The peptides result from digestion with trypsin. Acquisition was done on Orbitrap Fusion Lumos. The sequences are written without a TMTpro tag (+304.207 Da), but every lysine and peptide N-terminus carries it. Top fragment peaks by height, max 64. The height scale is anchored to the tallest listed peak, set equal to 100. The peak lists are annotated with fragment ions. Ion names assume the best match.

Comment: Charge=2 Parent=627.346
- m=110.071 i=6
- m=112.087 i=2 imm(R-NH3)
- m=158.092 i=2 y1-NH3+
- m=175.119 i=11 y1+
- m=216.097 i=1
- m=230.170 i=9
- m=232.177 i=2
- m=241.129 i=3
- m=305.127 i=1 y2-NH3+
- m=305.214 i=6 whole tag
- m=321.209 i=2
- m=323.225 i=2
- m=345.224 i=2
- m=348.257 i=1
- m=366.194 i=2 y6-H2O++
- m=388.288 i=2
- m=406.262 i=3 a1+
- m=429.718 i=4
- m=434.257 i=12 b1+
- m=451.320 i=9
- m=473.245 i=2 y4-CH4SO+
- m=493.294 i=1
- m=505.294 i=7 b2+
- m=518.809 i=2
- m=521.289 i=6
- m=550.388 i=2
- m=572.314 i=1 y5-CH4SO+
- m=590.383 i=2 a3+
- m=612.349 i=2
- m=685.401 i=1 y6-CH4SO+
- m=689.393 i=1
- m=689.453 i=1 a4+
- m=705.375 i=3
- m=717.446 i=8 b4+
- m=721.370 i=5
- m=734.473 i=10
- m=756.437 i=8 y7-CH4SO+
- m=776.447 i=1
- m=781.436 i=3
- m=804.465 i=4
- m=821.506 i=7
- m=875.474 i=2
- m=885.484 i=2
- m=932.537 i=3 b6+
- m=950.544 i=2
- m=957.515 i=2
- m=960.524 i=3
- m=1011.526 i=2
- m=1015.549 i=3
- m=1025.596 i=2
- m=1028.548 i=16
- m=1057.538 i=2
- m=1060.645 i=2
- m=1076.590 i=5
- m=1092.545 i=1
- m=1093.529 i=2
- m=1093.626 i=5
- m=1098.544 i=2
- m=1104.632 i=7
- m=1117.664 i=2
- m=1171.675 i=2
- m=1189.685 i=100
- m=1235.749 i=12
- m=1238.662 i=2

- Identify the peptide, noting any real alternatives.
  - EALVSQM[+15.9949]R | 99%

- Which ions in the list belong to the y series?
  y1.